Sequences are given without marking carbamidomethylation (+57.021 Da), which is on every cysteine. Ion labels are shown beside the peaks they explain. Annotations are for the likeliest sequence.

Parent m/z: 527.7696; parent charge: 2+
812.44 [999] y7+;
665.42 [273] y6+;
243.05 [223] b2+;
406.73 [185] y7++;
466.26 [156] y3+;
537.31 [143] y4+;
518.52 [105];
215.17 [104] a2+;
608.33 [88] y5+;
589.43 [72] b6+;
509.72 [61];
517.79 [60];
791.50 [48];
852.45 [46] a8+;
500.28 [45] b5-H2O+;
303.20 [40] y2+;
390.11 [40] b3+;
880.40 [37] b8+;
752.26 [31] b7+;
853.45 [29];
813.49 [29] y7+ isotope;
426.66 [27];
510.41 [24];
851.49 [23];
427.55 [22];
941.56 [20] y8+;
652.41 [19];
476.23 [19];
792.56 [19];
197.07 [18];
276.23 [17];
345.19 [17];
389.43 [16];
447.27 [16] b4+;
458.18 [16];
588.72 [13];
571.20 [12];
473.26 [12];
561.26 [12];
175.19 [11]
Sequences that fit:
1. LEFGAAYQR	firm, 99%
Molecular formula: C48H71N13O14
Calculated monoisotopic mass: 1053.5243 Da
Intensity explained: 81%
Residues the ladder does not order: none

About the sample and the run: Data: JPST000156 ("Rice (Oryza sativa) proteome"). Species of origin: Oryza sativa. Cleavage enzyme: trypsin. Spectra from LTQ Orbitrap. Low-resolution MS/MS; allow 0.5 m/z on fragment masses.